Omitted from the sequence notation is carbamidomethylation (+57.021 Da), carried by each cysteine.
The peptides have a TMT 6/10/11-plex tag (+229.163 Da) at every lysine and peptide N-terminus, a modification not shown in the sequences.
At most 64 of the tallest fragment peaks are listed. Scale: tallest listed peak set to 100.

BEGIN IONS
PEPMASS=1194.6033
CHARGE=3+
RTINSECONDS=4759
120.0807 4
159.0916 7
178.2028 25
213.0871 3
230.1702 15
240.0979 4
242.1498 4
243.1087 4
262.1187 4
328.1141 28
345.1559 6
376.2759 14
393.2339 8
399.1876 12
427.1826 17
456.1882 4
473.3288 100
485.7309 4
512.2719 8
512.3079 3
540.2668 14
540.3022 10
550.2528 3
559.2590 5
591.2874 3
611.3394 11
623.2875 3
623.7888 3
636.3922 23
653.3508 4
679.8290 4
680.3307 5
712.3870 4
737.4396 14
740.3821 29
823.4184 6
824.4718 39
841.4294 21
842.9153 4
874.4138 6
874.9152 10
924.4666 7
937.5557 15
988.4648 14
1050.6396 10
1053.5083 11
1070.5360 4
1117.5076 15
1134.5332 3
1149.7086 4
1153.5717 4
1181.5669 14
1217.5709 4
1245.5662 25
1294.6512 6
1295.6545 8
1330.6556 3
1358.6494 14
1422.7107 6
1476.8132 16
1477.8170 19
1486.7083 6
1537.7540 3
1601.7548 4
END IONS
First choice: YFAETM(+15.99)EQLQNFTAWPDDVLISTYPK (prob. 0.99)
Theoretical neutral mass: 3580.7842 Da | Precursor mass error: +1.1 ppm | Explained intensity: 82% | Cleavages seen: 19 of 25 | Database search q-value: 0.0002 | Stretches of unproven order: N11-W15, P16-D18
Assigned peaks: 120.0807: Imm-F | 159.0916: Imm-W | 213.0871: int PD | 230.1702: whole tag | 242.1498: int QL | 243.1087: int QN | 262.1187: int NF | 328.1141: int PDD | 376.2759: y1 | 393.2339: b1 | 427.1826: int PDDV | 473.3288: y2 | 512.3079: a2 | 540.2668: int PDDVL | 540.3022: b2 | 611.3394: b3 | 636.3922: y3 | 653.3508: int PDDVLI | 712.3870: a4 | 737.4396: y4 | 740.3821: b4 | 823.4184: b5-H2O | 824.4718: y5 | 841.4294: b5 | 924.4666: b6-CH4SO | 937.5557: y6 | 988.4648: b6 | 1050.6396: y7 | 1053.5083: b7-CH4SO | 1117.5076: b7 | 1149.7086: y8 | 1181.5669: b8-CH4SO | 1217.5709: a8 | 1245.5662: b8 | 1294.6512: b9-CH4SO | 1295.6545: b9-CH4SO isotope | 1330.6556: a9 | 1358.6494: b9 | 1422.7107: b10-CH4SO | 1476.8132: y11 | 1477.8170: y11 isotope | 1486.7083: b10

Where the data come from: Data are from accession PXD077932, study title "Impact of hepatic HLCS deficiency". Sample: Mus musculus. Cleaved with trypsin. Instrument: Orbitrap Fusion Lumos, HCD.